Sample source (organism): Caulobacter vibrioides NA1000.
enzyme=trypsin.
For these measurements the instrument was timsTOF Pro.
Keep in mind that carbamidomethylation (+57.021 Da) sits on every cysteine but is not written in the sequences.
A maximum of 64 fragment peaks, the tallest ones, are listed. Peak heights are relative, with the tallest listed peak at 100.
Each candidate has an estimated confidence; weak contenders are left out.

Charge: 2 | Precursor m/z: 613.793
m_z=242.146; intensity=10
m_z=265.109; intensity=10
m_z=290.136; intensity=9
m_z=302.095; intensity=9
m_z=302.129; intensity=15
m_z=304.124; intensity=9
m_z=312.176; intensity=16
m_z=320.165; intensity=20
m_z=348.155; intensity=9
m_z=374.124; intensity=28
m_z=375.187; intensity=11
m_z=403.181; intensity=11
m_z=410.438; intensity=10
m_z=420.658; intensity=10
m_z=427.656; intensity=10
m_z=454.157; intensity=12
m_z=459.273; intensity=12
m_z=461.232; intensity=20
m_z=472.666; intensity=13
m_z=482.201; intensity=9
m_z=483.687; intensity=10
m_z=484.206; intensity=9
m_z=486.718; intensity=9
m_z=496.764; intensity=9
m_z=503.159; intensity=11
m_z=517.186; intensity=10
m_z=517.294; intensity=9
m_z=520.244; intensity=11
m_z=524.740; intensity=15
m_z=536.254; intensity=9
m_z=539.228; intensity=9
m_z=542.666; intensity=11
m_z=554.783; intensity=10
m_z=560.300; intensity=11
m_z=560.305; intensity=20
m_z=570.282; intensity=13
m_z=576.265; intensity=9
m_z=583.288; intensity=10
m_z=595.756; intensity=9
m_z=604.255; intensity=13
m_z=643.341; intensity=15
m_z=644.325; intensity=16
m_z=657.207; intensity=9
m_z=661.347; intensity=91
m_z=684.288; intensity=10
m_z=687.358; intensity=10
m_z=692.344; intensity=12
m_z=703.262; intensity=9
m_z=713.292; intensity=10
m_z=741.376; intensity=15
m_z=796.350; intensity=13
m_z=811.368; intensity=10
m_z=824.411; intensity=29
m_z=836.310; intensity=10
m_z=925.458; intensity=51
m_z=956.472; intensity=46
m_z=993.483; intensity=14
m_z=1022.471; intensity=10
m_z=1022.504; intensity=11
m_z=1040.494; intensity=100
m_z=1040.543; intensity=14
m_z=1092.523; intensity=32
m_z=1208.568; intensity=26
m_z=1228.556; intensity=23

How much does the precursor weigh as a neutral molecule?
Neutral mass = 2 × (m/z − 1.00728) = 1225.571 Da.

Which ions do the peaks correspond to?
  560.305 y5
  661.347 y6 +T
  824.411 y7 +Y
  925.458 y8 +T
  1040.494 y9 +D
  570.282 y10^2 +V
  302.129 b3 +SVD
  403.181 b4 +T
  643.341 y6-H2O
  644.325 y6-NH3
  1022.471 y9-H2O
  375.187 a4

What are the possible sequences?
{"SVDTYTLQDGK": "99%"}

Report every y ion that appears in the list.
y5, y6, y7, y8, y9 and y10.

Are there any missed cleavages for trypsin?
No, none.

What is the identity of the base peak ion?
m/z 1040.494 corresponds to y9, i.e. the last 9 residues (DTYTLQDGK), charge 1+.